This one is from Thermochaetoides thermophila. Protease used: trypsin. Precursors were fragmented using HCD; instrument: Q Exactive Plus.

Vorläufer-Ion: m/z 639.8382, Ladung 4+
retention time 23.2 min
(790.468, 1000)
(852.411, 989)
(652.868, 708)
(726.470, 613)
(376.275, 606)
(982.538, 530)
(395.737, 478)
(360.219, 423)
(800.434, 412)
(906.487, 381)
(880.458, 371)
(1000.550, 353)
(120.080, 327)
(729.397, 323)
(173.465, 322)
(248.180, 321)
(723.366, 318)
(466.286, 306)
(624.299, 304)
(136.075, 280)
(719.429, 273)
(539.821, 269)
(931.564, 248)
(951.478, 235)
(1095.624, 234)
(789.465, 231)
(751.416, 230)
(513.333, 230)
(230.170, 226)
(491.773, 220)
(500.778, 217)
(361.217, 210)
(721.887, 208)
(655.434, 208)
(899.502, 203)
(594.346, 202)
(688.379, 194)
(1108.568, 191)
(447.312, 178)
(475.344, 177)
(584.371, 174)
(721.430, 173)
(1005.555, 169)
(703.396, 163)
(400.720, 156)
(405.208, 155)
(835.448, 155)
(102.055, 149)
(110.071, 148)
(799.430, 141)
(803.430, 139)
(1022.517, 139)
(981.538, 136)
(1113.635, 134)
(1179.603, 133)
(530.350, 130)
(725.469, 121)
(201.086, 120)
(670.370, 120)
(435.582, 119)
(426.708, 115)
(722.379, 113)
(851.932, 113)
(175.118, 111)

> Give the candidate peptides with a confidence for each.
[TMT6plex]-FSC[Carbamidomethyl]VEVAETPEFPIHAHK[TMT6plex] - firm

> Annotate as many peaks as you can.
852.41	b5
652.87	y9++
376.28	y1
360.22	y7+++
120.08	F immonium
723.37	b4
466.29	y6++
624.30	b3
539.82	y7++
931.56	y6
951.48	b6
513.33	y2
230.17	cleaved tag
361.22	y4++
584.37	y3
721.43	y4
703.40	y10++
102.06	E immonium
110.07	H immonium
803.43	y12++
1022.52	b7
435.58	y9+++

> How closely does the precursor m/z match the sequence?
Theoretical m/z = 639.8385, thus error = -0.4 ppm.

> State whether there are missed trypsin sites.
None were missed.

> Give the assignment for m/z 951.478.
For m/z 951.478, the assignment is b6: the first 6 residues (FSCVEV), charge 1+.